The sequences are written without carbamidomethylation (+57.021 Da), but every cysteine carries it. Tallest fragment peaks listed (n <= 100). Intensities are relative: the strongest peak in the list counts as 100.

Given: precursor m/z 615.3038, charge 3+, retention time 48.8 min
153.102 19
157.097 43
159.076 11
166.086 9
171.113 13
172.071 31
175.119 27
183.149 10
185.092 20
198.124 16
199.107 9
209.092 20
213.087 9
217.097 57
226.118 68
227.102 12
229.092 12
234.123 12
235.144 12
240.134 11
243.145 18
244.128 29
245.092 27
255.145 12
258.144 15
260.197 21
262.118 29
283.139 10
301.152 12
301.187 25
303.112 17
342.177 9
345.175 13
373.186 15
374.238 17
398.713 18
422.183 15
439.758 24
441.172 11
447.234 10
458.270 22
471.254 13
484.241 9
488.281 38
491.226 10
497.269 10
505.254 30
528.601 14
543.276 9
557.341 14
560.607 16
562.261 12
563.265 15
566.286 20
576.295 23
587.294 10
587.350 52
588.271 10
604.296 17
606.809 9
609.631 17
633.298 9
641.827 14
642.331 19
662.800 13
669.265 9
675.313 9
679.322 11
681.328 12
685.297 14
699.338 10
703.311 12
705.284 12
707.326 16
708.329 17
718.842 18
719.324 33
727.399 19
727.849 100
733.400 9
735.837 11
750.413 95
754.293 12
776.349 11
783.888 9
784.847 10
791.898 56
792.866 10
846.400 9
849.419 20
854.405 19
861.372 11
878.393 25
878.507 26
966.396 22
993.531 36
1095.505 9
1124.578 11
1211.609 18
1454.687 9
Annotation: 260.197 -> y2 +IK, 374.238 -> y3 +N, 488.281 -> y4 +N, 587.350 -> y5 +V, 750.413 -> y6 +Y, 878.507 -> y7 +K, 439.758 -> y7++, 993.531 -> y8 +D, 497.269 -> y8++, 1124.578 -> y9 +M, 1211.609 -> y10 +S, 641.827 -> y11++ +A, 699.338 -> y12++ +D, 1454.687 -> y13 +G, 727.849 -> y13++, 791.898 -> y14++ +K, 262.118 -> b2 +FN, 447.234 -> b4 +KG, 562.261 -> b5 +D, 633.298 -> b6 +A, 966.396 -> b9 +SMD, 735.837 -> b13++, 471.254 -> y4-NH3, 718.842 -> y13-H2O++, 245.092 -> b2-NH3, 373.186 -> b3-NH3, 234.123 -> a2, 609.631 -> p-NH3+++, 159.076 -> int AS, 229.092 -> int NN, 243.145 -> int NK, 244.128 -> int DK, 301.152 -> int KGD, 342.177 -> int NNI, 491.226 -> int YVNN, 642.331 -> y11++ isotope
Suggested sequence: FNKGDASMDKYVNNIK, very strong
PTMs: none
Calculated monoisotopic mass: 1842.8934 Da
Error: -2.1 ppm
Explained intensity: 44%
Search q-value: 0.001
From protein: Na+/K+ ATPase beta subunit (A4LAB0)
Order not shown by the fragments: F1-N2, I15-K16

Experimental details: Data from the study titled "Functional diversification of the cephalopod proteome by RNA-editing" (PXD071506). Organisms in this study: Homo sapiens and Doryteuthis pealeii. Protease: trypsin. Spectra from Orbitrap Exploris 480, fragmentation method HCD.